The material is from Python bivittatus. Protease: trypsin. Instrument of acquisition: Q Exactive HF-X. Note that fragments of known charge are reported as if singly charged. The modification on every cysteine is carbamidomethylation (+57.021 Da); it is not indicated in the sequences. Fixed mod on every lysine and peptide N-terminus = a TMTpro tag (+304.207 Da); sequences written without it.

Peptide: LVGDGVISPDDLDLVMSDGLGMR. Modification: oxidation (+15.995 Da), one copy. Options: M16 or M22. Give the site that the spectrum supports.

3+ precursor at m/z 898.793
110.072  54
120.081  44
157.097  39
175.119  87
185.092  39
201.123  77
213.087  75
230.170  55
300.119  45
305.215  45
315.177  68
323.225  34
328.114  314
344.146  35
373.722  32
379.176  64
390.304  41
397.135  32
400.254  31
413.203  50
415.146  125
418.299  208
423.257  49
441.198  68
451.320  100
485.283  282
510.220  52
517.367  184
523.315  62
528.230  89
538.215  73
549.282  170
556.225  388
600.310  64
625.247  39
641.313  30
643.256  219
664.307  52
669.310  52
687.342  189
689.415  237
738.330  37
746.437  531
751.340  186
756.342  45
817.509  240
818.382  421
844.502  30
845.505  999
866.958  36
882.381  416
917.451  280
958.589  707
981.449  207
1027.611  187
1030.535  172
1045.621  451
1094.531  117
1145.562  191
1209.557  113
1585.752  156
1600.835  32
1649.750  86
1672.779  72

The assignment to M22 agrees with y3 at 379.176, y5 at 549.282 and y7 at 751.340, while the assignment to M16 does not. M22 is the modified position, so the peptide reads LVGDGVISPDDLDLVMSDGLGM[Oxidation]R.

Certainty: very high
Peak assignments: int VG = 157.097; y1 = 175.119; int SP = 185.092; int IS = 201.123; int PD = 213.087; int SPD = 300.119; tag ion = 305.215; y3-CH4SO = 315.177; int PDD = 328.114; int DDL = 344.146; y3 = 379.176; a1 = 390.304; int ISPD = 413.203; int SPDD = 415.146; b1 = 418.299; int PDDL = 441.198; y5-CH4SO = 485.283; b2 = 517.367; y5 = 549.282; int PDDLD = 556.225; y6-CH4SO = 600.310; y6 = 664.307; int PDDLDL = 669.310; y7-CH4SO = 687.342; b4 = 689.415; b5 = 746.437; y7 = 751.340; a6 = 817.509; y8-CH4SO = 818.382; b6 = 845.505; y8 = 882.381; y9-CH4SO = 917.451; b7 = 958.589; y9 = 981.449; b8-H2O = 1027.611; y10-CH4SO = 1030.535; b8 = 1045.621; y10 = 1094.531; y11-CH4SO = 1145.562; y11 = 1209.557; y15-CH4SO = 1585.752; b13 = 1600.835; y15 = 1649.750; y16-CH4SO = 1672.779